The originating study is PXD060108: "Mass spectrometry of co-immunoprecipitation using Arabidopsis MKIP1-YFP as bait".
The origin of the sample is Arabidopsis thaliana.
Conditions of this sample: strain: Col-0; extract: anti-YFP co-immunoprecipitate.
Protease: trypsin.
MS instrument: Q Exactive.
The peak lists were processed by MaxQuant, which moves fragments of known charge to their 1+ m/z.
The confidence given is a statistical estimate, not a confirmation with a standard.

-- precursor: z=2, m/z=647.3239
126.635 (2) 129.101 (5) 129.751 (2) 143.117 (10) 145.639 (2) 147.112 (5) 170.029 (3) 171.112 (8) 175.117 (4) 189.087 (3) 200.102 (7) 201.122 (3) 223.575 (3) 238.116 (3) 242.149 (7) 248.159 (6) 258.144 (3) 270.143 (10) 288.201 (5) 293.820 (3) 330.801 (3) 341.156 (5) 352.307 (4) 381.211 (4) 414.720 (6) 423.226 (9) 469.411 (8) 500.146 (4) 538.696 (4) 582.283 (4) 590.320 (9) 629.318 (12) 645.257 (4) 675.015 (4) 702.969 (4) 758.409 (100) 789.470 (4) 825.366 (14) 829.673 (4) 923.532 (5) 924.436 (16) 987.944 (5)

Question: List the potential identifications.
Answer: GIAQVNEGNYTK
Assignment confidence: 99%

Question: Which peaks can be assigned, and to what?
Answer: y1-18 (129.101), a2 (143.117), y1 (147.112), b2 (171.112), b3 (242.149), y2 (248.159), y5 (582.283), y7 (825.366), y8 (924.436)

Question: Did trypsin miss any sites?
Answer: Count: 0.

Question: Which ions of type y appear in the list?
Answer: y1, y2, y5, y7 and y8.

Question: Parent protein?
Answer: Suppressor of RPS4-RLD 1 (SRFR1, F4JS25), residues 304 to 315 (shared; other genes: 4).